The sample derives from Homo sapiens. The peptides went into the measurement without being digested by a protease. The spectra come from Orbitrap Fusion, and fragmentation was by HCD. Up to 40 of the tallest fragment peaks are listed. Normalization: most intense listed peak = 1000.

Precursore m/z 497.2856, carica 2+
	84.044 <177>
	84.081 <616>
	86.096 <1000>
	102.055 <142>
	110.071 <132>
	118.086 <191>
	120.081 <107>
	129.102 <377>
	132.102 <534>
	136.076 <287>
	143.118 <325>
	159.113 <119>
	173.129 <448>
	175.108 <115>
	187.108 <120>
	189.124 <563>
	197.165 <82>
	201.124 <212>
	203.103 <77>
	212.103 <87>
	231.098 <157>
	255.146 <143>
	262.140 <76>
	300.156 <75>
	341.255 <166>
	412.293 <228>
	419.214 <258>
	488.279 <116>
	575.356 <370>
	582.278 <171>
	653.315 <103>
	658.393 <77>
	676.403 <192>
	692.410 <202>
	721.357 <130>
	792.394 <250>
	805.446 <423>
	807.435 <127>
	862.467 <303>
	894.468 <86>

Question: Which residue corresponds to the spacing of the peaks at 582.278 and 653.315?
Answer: Gap of 71.037 observed, consistent with residue mass 71.037 for alanine (A).

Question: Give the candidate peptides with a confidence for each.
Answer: KVLAYTEGL
Assignment confidence: 99%

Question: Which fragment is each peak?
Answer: 84.044 -> immonium E-H2O | 84.081 -> immonium K-NH3 | 86.096 -> immonium L/I | 102.055 -> immonium E | 132.102 -> y1 | 136.076 -> immonium Y | 189.124 -> y2 | 203.103 -> int TE-CO | 231.098 -> int TE | 300.156 -> y3-H2O | 341.255 -> b3 | 412.293 -> b4 | 419.214 -> y4 | 488.279 -> precursor-H2O++ | 575.356 -> b5 | 582.278 -> y5 | 653.315 -> y6 | 658.393 -> b6-H2O | 676.403 -> b6 | 805.446 -> b7 | 862.467 -> b8

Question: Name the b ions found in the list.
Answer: b3, b4, b5, b6, b7 and b8.

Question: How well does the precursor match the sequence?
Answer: By calculation the m/z is 497.2844, which means an error of +2.4 ppm.